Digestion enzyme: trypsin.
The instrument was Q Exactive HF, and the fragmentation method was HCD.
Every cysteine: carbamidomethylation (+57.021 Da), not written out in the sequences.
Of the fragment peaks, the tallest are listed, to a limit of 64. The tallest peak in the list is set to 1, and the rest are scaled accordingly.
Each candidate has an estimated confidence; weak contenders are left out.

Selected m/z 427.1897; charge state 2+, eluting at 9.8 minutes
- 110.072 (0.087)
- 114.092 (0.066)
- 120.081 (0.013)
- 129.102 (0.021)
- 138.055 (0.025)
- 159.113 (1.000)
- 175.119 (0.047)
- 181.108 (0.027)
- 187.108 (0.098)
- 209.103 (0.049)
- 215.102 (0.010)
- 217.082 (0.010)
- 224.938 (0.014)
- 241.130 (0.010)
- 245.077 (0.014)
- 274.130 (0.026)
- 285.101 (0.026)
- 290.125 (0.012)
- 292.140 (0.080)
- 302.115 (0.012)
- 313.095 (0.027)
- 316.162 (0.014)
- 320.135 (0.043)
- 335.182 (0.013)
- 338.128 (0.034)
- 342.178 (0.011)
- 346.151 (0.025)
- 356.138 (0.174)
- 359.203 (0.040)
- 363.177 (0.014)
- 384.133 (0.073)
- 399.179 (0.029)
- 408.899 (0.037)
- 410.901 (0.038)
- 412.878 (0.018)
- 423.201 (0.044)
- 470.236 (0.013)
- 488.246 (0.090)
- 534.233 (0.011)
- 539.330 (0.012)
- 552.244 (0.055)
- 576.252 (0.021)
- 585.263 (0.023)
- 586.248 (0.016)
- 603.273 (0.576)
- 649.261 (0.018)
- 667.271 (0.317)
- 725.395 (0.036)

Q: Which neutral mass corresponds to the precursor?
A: It comes to 852.365 Da, via (m/z − 1.00728) × 2.

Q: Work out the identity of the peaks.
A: 159.11: a2; 175.12: y1; 187.11: b2; 215.10: VD internal; 217.08: DE-CO internal; 245.08: DE internal; 359.20: y3-CH4SO; 423.20: y3; 488.25: y4-CH4SO; 534.23: y4-H2O; 552.24: y4; 603.27: y5-CH4SO; 649.26: y5-H2O; 667.27: y5

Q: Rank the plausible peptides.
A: SVDETM(ox)R [near certain]

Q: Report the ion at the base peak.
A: The annotation at m/z 159.113 is a2, which stands for the first 2 residues (SV), charge 1+, minus CO.

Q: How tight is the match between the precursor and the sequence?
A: The m/z should be 427.1896 in theory, so the error is +0.1 ppm.

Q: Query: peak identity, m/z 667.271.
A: Ion: y5. m/z: 667.271. Corresponds to the last 5 residues (DETMR), charge 1+.

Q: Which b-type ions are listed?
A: b2.